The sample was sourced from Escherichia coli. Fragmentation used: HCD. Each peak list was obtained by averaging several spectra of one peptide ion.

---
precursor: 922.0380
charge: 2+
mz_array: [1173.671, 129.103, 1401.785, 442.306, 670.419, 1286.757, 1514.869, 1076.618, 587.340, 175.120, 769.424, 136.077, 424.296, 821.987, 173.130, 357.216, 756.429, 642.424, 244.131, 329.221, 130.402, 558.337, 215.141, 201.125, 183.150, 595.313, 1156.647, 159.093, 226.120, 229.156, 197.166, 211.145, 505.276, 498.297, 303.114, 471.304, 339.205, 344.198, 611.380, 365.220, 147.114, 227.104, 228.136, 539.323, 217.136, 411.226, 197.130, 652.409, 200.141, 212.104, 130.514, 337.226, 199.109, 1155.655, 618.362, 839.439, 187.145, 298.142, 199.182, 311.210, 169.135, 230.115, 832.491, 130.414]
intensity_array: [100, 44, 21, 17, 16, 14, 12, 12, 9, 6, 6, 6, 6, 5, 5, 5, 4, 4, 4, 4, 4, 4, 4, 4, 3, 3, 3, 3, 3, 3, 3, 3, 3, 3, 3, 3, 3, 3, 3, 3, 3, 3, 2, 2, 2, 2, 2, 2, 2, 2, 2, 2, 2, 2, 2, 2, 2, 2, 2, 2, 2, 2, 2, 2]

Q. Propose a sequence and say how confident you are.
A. SIKIDLPPFTLIGATTR
Match confidence: confident

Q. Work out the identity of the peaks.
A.
a2: 173.130
y1: 175.120
int LP-CO: 183.150
int TL-CO: 187.145
int TL-H2O: 197.130
b2: 201.125
int LP: 211.145
int GAT-H2O: 212.104
int TL: 215.141
int GAT: 230.115
b3-H2O: 311.210
b3: 329.221
int KID: 357.216
b4-H2O: 424.296
b4: 442.306
y5: 505.276
b5-H2O: 539.323
y11²⁺: 587.340
y6: 618.362
a6: 642.424
b6-H2O: 652.409
b6: 670.419
y15²⁺: 821.987
y8: 832.491
y10: 1076.618
y11-H2O: 1155.655
y11-NH3: 1156.647
y11: 1173.671
y12: 1286.757
y13: 1401.785
y14: 1514.869

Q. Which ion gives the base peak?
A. The ion at m/z 1173.671 is y11, corresponding to the last 11 residues (PPFTLIGATTR), charge 1+.